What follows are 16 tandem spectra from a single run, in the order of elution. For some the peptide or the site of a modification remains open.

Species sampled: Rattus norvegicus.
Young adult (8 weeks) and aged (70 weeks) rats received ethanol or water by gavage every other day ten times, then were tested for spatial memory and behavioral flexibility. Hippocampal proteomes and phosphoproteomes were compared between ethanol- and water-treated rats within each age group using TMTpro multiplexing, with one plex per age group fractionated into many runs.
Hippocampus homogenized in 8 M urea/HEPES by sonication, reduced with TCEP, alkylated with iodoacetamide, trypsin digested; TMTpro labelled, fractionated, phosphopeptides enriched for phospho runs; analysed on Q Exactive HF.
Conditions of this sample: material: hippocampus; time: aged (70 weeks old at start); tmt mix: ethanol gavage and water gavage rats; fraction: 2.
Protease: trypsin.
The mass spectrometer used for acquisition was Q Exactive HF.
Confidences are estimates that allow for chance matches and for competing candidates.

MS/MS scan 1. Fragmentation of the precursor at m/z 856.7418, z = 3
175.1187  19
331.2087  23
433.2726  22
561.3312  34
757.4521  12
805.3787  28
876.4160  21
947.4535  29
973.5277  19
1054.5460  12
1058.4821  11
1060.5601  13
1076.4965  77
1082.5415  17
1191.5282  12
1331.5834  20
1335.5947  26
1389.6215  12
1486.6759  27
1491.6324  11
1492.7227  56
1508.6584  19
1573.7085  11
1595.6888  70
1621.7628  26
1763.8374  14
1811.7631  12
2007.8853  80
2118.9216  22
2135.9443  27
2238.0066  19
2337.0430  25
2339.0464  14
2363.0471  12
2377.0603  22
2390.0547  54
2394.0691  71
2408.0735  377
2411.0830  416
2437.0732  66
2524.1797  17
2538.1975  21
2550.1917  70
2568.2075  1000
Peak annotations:
2568.21 precursor
2007.89 y21
1076.50 y12
1492.72 b11
561.33 b2
947.45 y11
805.38 y9
1486.68 y16
2135.94 y22
1621.76 b12
331.21 y3
433.27 b1
2118.92 y22-NH3
2377.06 b22-NH3
876.42 y10
175.12 y1
2238.01 b20
1082.54 b7
1763.84 b14
1811.76 y19
1054.55 a7
1191.53 y13
1389.62 y15
757.45 b4
1058.48 y12-H2O
1573.71 y17
Best hit: (tmtpro)-QQPVSESPPTDEAAGSGGSEVGR, carrying a sodium ion in place of a proton (+21.982 Da) at an undetermined site
Probability correct: 90%
Other possibilities: none
Protein match: Eukaryotic translation initiation factor 3 subunit B (Eif3b, Q4G061)

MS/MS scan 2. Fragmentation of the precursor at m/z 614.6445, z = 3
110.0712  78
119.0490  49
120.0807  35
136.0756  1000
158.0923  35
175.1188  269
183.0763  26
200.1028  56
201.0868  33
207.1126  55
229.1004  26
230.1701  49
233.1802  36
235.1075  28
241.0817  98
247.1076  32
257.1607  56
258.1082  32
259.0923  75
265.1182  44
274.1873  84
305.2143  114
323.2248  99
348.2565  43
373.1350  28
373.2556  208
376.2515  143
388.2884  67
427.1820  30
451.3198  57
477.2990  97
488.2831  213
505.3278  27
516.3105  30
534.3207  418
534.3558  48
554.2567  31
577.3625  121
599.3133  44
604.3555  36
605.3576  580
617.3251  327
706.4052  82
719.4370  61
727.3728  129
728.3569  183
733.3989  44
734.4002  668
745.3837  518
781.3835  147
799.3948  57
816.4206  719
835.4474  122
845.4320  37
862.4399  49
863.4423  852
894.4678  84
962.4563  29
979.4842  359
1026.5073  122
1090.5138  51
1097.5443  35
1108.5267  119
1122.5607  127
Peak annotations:
136.08 imm(Y)
863.44 b6
816.42 y7
734.40 b5
605.36 b4
745.38 y6
534.32 b3
979.48 y8
617.33 y5
175.12 y1
488.28 y4
373.26 y3
728.36 y6-NH3
376.25 b1
727.37 y6-H2O
835.45 a6
1026.51 b7
577.36 a4
1108.53 y9
305.21 intact tag
241.08 int EE-H2O
477.30 b2
274.19 y2
706.41 a5
259.09 int EE
799.39 y7-NH3
257.16 y2-NH3
200.10 int AQ
207.11 int YA-CO
1090.51 y9-H2O
599.31 y5-H2O
348.26 a1
845.43 b6-H2O
1097.54 b8
158.09 y1-NH3
201.09 int AE
258.11 int QQ(deam)
516.31 b3-H2O
962.46 y8-NH3
373.14 int QQ(deam)D
235.11 int YA
183.08 int AE-H2O
Best hit: (tmtpro)-ATGAEEYAQQ(deam)DVVR
Probability correct: 98%
Other possibilities: none
Calculated mass: 1840.9128 Da | Matched intensity: 87% | Protein match: 2',3'-cyclic-nucleotide 3'-phosphodiesterase (Cnp, P13233)

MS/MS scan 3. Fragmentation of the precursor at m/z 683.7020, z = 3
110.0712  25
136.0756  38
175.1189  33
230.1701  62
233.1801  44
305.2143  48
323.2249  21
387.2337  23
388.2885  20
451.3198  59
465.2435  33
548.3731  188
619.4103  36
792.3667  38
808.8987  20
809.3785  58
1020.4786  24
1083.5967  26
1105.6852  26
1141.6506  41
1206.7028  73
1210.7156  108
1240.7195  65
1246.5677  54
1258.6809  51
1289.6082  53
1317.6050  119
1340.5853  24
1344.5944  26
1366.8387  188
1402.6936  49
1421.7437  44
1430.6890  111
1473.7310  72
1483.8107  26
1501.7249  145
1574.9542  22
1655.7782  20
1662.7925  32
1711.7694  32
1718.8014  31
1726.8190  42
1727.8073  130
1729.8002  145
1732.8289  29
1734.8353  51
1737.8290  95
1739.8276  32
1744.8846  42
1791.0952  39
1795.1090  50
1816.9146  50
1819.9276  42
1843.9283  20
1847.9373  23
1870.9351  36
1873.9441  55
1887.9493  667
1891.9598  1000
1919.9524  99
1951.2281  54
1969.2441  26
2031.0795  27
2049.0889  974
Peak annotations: none made
Best hit: no peptide assigned

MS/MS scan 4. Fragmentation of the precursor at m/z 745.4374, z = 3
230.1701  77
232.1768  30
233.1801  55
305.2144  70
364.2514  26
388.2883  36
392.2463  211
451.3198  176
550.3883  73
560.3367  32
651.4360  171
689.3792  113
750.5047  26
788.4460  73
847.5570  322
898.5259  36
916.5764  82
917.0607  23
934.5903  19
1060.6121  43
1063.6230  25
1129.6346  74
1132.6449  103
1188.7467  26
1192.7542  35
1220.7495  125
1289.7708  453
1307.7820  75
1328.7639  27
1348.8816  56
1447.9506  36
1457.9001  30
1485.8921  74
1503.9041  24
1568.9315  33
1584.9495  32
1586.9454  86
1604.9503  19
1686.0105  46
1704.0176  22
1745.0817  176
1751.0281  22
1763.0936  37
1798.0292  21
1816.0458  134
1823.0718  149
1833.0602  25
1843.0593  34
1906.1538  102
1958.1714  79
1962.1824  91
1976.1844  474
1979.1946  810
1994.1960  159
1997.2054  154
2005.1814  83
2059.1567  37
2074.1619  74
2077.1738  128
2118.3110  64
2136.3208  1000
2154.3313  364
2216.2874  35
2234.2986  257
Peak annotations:
1289.77 b7-H3PO4
847.56 y5
2234.30 precursor
392.25 b1
451.32 y1
1745.08 y11-H3PO4
651.44 y3
1220.75 b6
689.38 b4
1586.95 b10-H3PO4
916.58 y6-H3PO4
1485.89 b9-H3PO4
550.39 y2
788.45 b5
305.21 intact tag
1348.88 y7-H3PO4
1686.01 b11-H3PO4
1447.95 y8-H3PO4
1192.75 a6
1843.06 y11
560.34 b3
364.25 a1
750.50 y4
Best hit: (tmtpro)-SPAEVK(tmtpro)S(ph)PVTVK(tmtpro)
Probability correct: 99%
Other possibilities: none
Calculated mass: 2233.2905 Da | Matched intensity: 36% | Protein match: Neurofilament heavy polypeptide (Nefh, P16884)

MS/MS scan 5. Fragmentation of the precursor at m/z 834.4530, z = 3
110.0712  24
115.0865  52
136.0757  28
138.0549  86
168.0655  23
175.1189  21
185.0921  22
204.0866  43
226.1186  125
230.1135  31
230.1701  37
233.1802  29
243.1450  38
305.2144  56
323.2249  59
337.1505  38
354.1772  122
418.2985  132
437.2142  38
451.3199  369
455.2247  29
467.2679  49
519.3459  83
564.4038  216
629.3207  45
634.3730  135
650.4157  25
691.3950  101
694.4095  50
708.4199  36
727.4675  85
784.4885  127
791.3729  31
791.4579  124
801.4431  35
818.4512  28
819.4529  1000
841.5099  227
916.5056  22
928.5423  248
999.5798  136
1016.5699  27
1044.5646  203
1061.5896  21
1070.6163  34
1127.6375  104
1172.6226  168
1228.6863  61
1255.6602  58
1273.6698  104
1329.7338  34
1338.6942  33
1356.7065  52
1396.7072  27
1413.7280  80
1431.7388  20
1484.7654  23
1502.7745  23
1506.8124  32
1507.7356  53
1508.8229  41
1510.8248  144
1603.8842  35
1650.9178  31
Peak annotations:
819.45 b5
451.32 y1
928.54 y6
841.51 y5
564.40 y2
1044.56 b7
1172.62 b8
999.58 y7
634.37 b3
418.30 b1
784.49 y4
226.12 int QP
791.46 a5
354.18 int QPQ
1273.67 b9
1127.64 y9
691.40 b4
727.47 y3
519.35 b2
1413.73 b11-H2O
1228.69 y10
1255.66 b9-H2O
305.21 intact tag
1356.71 b10-H2O
801.44 b5-H2O
1070.62 y8
1329.73 y11
230.11 int QT
455.22 int PQQT
136.08 imm(Y)
1016.57 a7
1484.77 b12-H2O
1502.77 b12
916.51 b6
1431.74 b11
Best hit: (tmtpro)-ITN(deam)GQPQQTTGAASGGYIK(tmtpro)
Probability correct: 99%
Other possibilities: none
Calculated mass: 2500.3419 Da | Matched intensity: 79% | Protein match: Synaptosomal-associated protein 23 (Snap23, O70377)

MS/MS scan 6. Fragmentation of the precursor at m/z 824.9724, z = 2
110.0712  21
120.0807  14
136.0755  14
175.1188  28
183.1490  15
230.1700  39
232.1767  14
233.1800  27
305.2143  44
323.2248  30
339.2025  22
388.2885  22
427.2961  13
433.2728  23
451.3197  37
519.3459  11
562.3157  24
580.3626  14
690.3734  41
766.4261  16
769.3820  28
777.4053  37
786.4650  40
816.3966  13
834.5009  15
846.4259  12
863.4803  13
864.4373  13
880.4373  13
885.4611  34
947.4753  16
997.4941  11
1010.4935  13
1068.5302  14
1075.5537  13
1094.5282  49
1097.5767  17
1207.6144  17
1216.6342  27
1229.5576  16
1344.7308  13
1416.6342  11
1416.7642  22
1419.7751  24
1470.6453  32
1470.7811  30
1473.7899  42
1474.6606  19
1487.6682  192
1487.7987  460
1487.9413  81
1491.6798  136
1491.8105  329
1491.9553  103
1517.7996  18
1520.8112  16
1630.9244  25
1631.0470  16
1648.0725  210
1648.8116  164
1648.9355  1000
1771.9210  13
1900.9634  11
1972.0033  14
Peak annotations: none made
Best hit: none found

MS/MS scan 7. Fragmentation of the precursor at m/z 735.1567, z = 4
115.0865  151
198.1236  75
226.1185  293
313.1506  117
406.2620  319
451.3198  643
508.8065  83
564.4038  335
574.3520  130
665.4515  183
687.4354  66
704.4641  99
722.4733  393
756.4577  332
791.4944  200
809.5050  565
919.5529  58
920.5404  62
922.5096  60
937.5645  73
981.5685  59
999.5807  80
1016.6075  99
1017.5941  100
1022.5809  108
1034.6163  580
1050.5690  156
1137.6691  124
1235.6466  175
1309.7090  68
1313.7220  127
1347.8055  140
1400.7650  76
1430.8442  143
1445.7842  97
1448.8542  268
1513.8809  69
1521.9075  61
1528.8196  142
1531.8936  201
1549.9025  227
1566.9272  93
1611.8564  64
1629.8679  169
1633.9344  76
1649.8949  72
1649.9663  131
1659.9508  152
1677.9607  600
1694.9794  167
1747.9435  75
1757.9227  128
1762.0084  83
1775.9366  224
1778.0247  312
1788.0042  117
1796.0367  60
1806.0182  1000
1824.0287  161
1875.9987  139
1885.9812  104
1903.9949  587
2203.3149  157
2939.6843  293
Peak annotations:
1806.02 b14-H3PO4
451.32 y1
1677.96 b13-H3PO4
1903.99 b14
1034.62 y7
809.51 y5
722.47 y4
564.40 y2
756.46 b5-H3PO4
406.26 b1
226.12 int PQ
1448.85 b11-H3PO4
1549.90 b12-H3PO4
1775.94 b13
791.49 y5-H2O
665.45 y3
1235.65 b8
1629.87 b12-H2O
1528.82 b11-H2O
1347.81 b10-H3PO4
1876.00 a14
574.35 b3
1757.92 b13-H2O
1137.67 b8-H3PO4
313.15 int PQS
1885.98 b14-H2O
1017.59 y7-NH3
1016.61 y7-H2O
704.46 y4-H2O
1445.78 b10
508.81 y7-H2O 2+
198.12 int PQ-CO
1747.94 a13
937.56 y6
687.44 b4
920.54 y6-NH3
981.57 b7-H3PO4
919.55 y6-H2O
Best hit: (tmtpro)-TPALS(ph)PQRPLTTQQPQSGTLK(tmtpro)
Probability correct: 99%
Other possibilities: none
Calculated mass: 2936.5982 Da | Matched intensity: 74% | Protein match: Synapsin-2 (Syn2, Q63537)

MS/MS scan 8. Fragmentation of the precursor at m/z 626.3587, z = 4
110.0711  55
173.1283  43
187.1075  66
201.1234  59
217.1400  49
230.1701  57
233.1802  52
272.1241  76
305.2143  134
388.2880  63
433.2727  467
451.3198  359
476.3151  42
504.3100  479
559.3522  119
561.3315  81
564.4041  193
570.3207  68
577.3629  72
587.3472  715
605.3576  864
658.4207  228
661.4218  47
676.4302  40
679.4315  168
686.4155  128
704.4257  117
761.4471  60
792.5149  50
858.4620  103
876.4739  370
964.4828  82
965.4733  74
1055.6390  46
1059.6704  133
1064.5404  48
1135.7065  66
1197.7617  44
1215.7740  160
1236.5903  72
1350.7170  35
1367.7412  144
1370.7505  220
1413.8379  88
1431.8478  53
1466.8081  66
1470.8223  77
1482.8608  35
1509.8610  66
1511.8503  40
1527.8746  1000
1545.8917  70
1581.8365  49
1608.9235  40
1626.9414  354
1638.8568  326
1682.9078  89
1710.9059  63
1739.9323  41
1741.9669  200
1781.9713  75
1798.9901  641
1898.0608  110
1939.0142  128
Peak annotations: none made
Best hit: no reliable match

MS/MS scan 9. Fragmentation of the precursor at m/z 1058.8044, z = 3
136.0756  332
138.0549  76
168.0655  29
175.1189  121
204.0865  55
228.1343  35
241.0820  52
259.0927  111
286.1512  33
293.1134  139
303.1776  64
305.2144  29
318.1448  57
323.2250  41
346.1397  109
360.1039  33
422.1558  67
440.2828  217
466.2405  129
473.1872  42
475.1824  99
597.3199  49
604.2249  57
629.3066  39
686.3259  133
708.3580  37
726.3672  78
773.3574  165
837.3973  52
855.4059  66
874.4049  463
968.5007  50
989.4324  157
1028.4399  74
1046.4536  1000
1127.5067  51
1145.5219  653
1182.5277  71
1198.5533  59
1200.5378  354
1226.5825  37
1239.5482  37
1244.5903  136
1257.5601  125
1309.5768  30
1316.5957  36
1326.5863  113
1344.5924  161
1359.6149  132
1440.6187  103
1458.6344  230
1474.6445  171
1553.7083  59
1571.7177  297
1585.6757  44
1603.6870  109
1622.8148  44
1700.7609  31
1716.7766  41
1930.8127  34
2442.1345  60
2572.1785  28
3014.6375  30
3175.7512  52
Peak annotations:
1046.45 y9
1145.52 y10
874.40 y7
1200.54 b7
136.08 imm(Y)
1571.72 b11
1458.63 b10
1474.64 y13
773.36 y6
1344.59 b9
989.43 y8
293.11 int YE
1244.59 y11
686.33 y5
1359.61 y12
466.24 y3
1257.56 b8
175.12 y1
1326.59 b9-H2O
259.09 int EE
1603.69 y14
1440.62 b10-H2O
1028.44 y9-H2O
1182.53 b7-H2O
422.16 int YEE
303.18 y2
1553.71 b11-H2O
241.08 int EE-H2O
1127.51 y10-H2O
1585.68 y14-H2O
473.19 int LEDD
1716.78 y15
629.31 y4
1239.55 b8-H2O
1226.58 y11-H2O
1316.60 a9
228.13 int NL
1930.81 b14
360.10 int EDD
286.15 y2-NH3
1700.76 b12
305.21 intact tag
Best hit: (tmtpro)-Q(-nh3)AYEEEYGSNLEDDVVGDTSGYYQR
Probability correct: 65%
Other possibilities: none

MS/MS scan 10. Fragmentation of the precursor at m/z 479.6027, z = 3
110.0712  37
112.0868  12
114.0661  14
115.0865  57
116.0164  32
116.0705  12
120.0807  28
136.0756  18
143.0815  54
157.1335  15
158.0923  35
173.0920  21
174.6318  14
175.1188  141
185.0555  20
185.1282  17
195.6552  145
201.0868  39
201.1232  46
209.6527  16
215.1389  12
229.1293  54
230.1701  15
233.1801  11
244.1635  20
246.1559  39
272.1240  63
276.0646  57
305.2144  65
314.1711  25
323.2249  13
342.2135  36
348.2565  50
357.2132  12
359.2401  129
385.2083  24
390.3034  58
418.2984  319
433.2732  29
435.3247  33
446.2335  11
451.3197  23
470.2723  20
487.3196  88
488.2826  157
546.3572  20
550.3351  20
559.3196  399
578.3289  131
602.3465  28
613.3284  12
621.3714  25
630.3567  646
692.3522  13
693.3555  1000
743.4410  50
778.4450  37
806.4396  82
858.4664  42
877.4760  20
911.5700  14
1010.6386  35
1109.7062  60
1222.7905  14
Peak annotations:
693.36 b3
630.36 y6
559.32 y5
418.30 b1
488.28 y4
175.12 y1
578.33 b2
359.24 y3
806.44 b4
305.21 intact tag
272.12 int AAE
390.30 a1
276.06 int C(cam)D
115.09 int AA-CO
143.08 int AA
229.13 y2-NH3
743.44 y7
858.47 y8
246.16 y2
201.09 int AE
778.45 a4
342.21 y3-NH3
158.09 y1-NH3
314.17 int AEL
385.21 int IAAE
173.09 int AE-CO
877.48 b5
550.34 a2
470.27 y4-H2O
185.13 int IA
157.13 int IA-CO
613.33 y6-NH3
112.09 imm(R-NH3)
Best hit: (tmtpro)-IC(cam)DIAAELAR isolated at M+1
Probability correct: 99%
Other possibilities: none
Calculated mass: 1434.7825 Da | Matched intensity: 81%

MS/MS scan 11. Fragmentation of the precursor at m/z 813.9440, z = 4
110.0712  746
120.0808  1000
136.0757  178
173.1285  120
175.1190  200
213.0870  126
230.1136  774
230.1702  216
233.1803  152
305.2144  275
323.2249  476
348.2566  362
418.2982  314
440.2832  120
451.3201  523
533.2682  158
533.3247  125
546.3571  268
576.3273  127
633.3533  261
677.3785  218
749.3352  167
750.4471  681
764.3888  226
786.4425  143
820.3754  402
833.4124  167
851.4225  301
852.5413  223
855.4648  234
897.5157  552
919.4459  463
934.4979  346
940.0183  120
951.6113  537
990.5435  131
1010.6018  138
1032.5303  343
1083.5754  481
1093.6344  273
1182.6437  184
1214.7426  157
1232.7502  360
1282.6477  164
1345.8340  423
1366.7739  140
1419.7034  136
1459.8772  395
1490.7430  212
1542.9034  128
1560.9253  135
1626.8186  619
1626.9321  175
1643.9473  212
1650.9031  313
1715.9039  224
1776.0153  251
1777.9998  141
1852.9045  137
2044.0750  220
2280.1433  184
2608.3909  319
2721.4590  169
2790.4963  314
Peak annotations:
951.61 b3
919.45 y8
1345.83 b7
820.38 y7
1459.88 b8
1232.75 b6
1032.53 y9
305.21 intact tag
852.54 b2
1643.95 b10-H2O
175.12 y1
749.34 y6
533.27 y4
1214.74 b6-H2O
1560.93 b9
1542.90 b9-H2O
Best hit: (tmtpro)-K(tmtpro)DVPPSINTTN(deam)IDTLLVATDQTER isolated at M+2
Probability correct: 55%
Other possibilities: (tmtpro)-K(tmtpro)DVPPSINTTNIDTLLVATDQTER isolated at M+3, 35%
Deamidation and a 13C precursor both add about 1 Da.
Protein match: CCR4-NOT transcription complex, subunit 1 (Cnot1, G3V7M0)

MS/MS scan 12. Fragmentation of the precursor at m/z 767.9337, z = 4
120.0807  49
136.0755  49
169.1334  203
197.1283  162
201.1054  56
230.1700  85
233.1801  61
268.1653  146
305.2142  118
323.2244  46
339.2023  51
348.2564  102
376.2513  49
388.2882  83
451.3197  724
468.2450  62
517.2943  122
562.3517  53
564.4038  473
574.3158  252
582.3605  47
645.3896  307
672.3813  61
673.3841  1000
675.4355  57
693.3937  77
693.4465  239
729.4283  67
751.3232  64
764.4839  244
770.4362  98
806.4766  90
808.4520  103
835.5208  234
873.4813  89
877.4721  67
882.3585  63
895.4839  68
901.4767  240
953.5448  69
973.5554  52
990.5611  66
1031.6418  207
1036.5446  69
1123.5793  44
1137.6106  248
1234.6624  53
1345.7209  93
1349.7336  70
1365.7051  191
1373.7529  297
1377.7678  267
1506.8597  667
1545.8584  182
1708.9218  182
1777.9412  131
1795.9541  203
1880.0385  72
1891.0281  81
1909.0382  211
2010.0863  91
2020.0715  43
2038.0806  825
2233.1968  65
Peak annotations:
673.38 b4
2038.08 b13
451.32 y1
564.40 y2
645.39 a4
574.32 b3
764.48 y4
901.48 b6
693.45 y3
835.52 y5
1909.04 b12
1031.64 y7
1795.95 b11
169.13 int VP-CO
1545.86 b9
1708.92 b10
197.13 int VP
268.17 int PVA
1777.94 b11-H2O
517.29 b2
305.21 intact tag
808.45 int PDK(tmtpro)Y
770.44 b5
2010.09 a13
873.48 a6
1891.03 b12-H2O
1036.54 int PMPDK(tmtpro)Y
895.48 int PDK(tmtpro)YS
468.25 int PVAAE
675.44 y3-H2O
339.20 int PVAA
136.08 imm(Y)
2020.07 b13-H2O
Best hit: (tmtpro)-PDGVPMPDK(tmtpro)YSLEPVAAELK(tmtpro)
Probability correct: 99%
Other possibilities: none
Calculated mass: 3067.7085 Da | Matched intensity: 68% | Protein match: Phosphoglycerate kinase 1 (Pgk1, P16617)

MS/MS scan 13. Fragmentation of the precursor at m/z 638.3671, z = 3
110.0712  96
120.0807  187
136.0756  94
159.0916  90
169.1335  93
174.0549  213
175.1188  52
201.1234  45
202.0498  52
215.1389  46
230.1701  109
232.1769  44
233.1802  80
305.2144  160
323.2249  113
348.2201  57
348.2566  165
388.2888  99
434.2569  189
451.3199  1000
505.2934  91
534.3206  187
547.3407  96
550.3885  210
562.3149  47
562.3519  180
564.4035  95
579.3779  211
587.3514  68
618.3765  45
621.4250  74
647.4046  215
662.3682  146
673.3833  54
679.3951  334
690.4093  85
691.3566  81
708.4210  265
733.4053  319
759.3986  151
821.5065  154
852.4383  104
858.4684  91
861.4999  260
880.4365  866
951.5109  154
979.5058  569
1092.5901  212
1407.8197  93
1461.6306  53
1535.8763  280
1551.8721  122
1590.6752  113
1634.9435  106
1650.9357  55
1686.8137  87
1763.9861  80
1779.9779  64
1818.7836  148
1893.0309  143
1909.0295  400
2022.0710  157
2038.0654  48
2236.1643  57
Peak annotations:
451.32 y1
880.44 b4
979.51 b5
708.42 y3
1092.59 b6
579.38 y2
434.26 b1
562.35 y2-NH3
305.21 intact tag
951.51 a5
821.51 y4
662.37 b3
852.44 a4
547.34 b2
159.09 imm(W)
690.41 y3-H2O
Best hit: (tmtpro)-EIDW(diox)VLLEQK(tmtpro)
Probability correct: 90%
Other possibilities: none
Calculated mass: 1912.0803 Da | Matched intensity: 43% | Protein match: Protein kinase C epsilon type (Prkce, P09216)

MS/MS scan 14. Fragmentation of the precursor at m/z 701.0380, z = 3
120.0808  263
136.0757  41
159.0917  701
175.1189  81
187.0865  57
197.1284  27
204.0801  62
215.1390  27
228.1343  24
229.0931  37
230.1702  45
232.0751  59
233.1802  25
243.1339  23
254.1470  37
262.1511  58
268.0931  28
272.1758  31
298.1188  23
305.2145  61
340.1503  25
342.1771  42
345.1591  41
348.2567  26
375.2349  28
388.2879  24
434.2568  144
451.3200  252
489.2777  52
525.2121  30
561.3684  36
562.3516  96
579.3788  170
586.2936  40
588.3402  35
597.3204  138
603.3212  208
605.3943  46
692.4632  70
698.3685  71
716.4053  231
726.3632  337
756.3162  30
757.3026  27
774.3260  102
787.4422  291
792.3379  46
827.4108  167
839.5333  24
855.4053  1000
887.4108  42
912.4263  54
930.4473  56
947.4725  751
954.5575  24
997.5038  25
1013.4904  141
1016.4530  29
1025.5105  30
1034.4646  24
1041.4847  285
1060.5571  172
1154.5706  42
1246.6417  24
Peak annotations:
120.08 imm(F)
451.32 y1
579.38 y2
774.33 b7-H2O
562.35 y2-NH3
692.46 y3
305.21 intact tag
792.34 b7
887.41 b8-H2O
561.37 y2-H2O
1016.45 b9-H2O
954.56 y5
839.53 y4
1034.46 b9
Best hit: QC(cam)IGTMTIEIDFLQK(tmtpro)
Probability correct: 99%
Other possibilities: none
Calculated mass: 2100.0920 Da | Matched intensity: 17%

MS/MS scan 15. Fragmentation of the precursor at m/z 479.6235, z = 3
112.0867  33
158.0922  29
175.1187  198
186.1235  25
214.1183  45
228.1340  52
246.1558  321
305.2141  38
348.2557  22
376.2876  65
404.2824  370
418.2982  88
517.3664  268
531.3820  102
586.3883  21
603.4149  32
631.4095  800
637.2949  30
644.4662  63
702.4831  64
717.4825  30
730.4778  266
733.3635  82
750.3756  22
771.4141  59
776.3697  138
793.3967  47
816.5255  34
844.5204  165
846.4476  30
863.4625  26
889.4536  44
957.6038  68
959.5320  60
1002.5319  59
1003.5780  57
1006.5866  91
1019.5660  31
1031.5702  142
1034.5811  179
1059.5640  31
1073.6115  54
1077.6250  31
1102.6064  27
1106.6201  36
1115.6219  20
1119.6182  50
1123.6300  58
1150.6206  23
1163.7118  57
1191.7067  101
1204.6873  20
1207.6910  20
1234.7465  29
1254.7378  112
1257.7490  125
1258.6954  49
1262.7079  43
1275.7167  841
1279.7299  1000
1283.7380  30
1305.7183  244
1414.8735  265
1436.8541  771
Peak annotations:
1436.85 precursor
246.16 y2
175.12 y1
776.37 y6-NH3
531.38 b2
1191.71 b7
418.30 b1
644.47 b3
1002.53 y8-NH3
1163.71 a7
793.40 y6
889.45 y7-NH3
305.21 intact tag
112.09 imm(R-NH3)
1019.57 y8
158.09 y1-NH3
Best hit: (tmtpro)-LLLPWLEAR + a sodium ion in place of a proton (+21.982 Da) (site open)
Probability correct: 40%
Other possibilities: none

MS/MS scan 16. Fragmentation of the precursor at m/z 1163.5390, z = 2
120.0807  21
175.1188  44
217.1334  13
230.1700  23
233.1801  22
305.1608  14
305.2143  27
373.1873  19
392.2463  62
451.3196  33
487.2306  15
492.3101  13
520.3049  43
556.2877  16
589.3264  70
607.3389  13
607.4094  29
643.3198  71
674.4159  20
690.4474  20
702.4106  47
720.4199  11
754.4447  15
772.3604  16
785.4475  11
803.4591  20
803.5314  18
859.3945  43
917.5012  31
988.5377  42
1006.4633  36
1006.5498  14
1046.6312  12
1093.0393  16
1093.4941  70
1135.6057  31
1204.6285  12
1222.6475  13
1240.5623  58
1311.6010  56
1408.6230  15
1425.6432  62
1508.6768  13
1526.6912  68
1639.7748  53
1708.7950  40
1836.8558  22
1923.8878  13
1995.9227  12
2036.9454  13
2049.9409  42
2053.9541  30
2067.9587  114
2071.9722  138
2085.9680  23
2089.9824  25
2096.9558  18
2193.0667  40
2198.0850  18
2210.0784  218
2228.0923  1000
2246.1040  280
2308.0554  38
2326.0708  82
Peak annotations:
2326.07 precursor
643.32 y5
589.33 b3-H3PO4
1093.49 y9
1526.69 y13
1425.64 y12
392.25 b1
1240.56 y10
1311.60 y11
1639.77 y14
702.41 b4-H3PO4
175.12 y1
520.30 b2
859.39 y7
988.54 b7-H3PO4
1708.80 y15-H3PO4
1006.46 y8
1135.61 b8-H3PO4
917.50 b6-H3PO4
305.21 intact tag
1836.86 y16-H3PO4
120.08 imm(F)
803.46 b5-H3PO4
556.29 y4
772.36 y6
1408.62 y12-NH3
305.16 y2-NH3
1508.68 y13-H2O
1222.65 b9-H3PO4
492.31 a2
Best hit: (tmtpro)-SQS(ph)LTNAFSFSESSFFR
Probability correct: 70%
Other possibilities: (tmtpro)-SQSLT(ph)NAFSFSESSFFR, 25%
Too few site-determining ions to place the modification firmly.
Protein match: Synapsin-2 (Syn2, Q63537)